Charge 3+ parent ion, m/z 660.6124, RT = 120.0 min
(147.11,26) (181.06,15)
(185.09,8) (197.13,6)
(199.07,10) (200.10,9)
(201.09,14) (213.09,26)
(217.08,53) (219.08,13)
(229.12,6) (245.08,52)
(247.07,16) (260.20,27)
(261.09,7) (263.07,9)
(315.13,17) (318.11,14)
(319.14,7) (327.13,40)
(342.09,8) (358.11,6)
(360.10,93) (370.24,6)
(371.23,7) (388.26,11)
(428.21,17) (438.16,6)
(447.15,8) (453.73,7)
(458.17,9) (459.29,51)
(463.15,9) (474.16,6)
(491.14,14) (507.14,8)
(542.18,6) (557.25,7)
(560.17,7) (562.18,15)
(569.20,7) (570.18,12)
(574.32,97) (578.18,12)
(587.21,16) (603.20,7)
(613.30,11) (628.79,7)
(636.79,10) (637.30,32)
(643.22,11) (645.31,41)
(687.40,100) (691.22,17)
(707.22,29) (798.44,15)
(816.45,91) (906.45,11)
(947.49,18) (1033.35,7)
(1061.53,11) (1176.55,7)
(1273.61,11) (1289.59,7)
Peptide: DEDM[Oxidation]AEPDNMEIDAQIK (0.98)
Mods: oxidation on M4; Formula: C79H126N20O35S2; Mass error: +0.9 ppm; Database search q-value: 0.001; Order taken from the database: D1-E2
Ion assignments:
* 147.11 = y1
* 260.20 = y2
* 388.26 = y3
* 459.29 = y4
* 574.32 = y5
* 687.40 = y6
* 816.45 = y7
* 947.49 = y8
* 1061.53 = y9
* 1176.55 = y10
* 1273.61 = y11
* 637.30 = y11 2+
* 245.08 = b2
* 360.10 = b3
* 507.14 = b4
* 578.18 = b5
* 707.22 = b6
* 1033.35 = b9
* 370.24 = y3-H2O
* 371.23 = y3-NH3
* 798.44 = y7-H2O
* 628.79 = y11-NH3 2+
* 342.09 = b3-H2O
* 643.22 = b6-CH4SO
* 217.08 = a2
* 185.09 = int. PD-CO
* 200.10 = int. AQ
* 201.09 = int. AE
* 213.09 = int. PD
* 219.08 = int. M[Oxidation]A
* 229.12 = int. ID
* 261.09 = int. ME
* 263.07 = int. DM[Oxidation]
* 315.13 = int. DAQ
* 327.13 = int. PDN
* 428.21 = int. IDAQ
* 458.17 = int. PDNM
* 463.15 = int. EDM[Oxidation]A
* 587.21 = int. PDNME

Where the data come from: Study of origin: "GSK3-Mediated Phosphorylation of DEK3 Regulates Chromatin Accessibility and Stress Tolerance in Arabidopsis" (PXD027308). Sample source (organism): Arabidopsis thaliana. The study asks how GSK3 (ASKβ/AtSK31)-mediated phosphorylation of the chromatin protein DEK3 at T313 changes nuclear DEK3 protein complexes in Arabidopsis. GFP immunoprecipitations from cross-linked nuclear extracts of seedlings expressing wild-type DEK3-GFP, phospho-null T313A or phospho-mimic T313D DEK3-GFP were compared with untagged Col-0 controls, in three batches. The sample: material: seedling nuclei; time: 10 days old; genotype: DEK3-GFP wild type; treatment: GFP immunoprecipitation; extract: anti-GFP pull-down of cross-linked nuclear extract. Protease used: trypsin. For these measurements the instrument was Q Exactive and fragmentation was done by HCD.